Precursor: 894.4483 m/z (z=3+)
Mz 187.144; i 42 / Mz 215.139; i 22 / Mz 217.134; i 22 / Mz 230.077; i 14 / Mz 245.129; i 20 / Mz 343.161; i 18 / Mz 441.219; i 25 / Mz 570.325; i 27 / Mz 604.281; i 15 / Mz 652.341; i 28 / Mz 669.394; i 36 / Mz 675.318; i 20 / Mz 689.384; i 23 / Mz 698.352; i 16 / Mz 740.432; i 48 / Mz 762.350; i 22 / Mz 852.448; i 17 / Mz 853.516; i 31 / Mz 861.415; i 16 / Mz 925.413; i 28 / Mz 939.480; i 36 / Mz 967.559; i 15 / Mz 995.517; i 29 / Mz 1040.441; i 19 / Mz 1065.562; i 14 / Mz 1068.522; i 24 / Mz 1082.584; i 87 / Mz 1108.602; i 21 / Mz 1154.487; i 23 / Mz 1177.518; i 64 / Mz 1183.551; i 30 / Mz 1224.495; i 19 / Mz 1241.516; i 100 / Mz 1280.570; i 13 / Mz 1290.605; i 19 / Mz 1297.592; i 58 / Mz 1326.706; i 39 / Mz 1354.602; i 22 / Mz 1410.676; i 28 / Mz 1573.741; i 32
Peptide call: TIEPVNVNQIYINDESYTNDVLK - fairly confident
Elemental formula: C118H185N29O42
Error: -0.0 ppm
Matched intensity: 38%
Backbone bonds with an ion: 10 of 22
From protein: ARF guanine-nucleotide exchange factor 2 (GEA2, P39993)
Protein positions: 231-253
Taxon: Saccharomyces cerevisiae
Observed mass: 2680.323 Da
Residues whose order the peaks leave open: T1-I2, E3-Q9, T18-K23
Ion assignments: {"187.14": "a2", "215.14": "b2", "343.16": "IND internal", "570.33": "y5-H2O", "652.34": "PVNVNQ internal", "689.38": "y6", "852.45": "y7", "939.48": "y8", "995.52": "b9", "1068.52": "y9", "1108.60": "b10", "1183.55": "y10", "1280.57": "y11-NH3", "1297.59": "y11", "1410.68": "y12", "1573.74": "y13"}

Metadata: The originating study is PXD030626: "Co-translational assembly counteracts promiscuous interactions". Sample from Saccharomyces cerevisiae. Sample details: material: affinity pull-down eluate. The digesting enzyme was trypsin. Note that the instrument was Orbitrap Fusion Lumos. Fragment peaks have been charge-reduced to 1+ wherever their charge could be determined.